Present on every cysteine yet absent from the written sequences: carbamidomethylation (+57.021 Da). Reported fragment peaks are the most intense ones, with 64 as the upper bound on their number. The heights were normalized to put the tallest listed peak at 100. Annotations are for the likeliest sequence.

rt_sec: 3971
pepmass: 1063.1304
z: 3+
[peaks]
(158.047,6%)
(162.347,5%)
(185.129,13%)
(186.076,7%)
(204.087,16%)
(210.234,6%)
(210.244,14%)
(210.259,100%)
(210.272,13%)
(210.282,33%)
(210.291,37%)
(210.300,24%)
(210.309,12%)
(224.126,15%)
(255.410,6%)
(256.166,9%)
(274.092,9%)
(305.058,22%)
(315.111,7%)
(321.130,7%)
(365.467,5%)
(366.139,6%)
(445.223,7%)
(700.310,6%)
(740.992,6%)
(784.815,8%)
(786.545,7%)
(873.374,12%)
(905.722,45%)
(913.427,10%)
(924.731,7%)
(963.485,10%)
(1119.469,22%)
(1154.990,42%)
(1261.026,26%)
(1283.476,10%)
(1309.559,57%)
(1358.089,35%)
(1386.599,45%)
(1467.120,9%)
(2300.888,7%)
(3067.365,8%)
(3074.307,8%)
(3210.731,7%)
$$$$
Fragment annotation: 1283.476 [y11], 784.815 [y13^2 +RE], 1119.469 [y19^2], 1154.990 [y20^2 +A], 1261.026 [y22^2 +PD], 1309.559 [y23^2 +P], 1358.089 [y24^2 +P], 1386.599 [y25^2 +G], 3074.307 [y28 +AAC], 185.129 [b2 +LA], 256.166 [b3 +A], 315.111 [internal CGP]
Likeliest peptide: LAACGPPPDAPCAELVREPGCGCCSVCAR (very likely, 90%)
Molecular formula: C127H207N41O43S6; Matched intensity: 37%; Protein's organism: Mus musculus; Precursor neutral mass: 3186.369 Da; Order taken from the database: P8-D9, P11-V16, R17-E18, P19-R29

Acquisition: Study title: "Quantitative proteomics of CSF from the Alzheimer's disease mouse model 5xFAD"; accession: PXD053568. Material from Mus musculus was analysed. The sample: material: cerebrospinal fluid. The sample was digested using trypsin. Acquired on Q Exactive HF with HCD.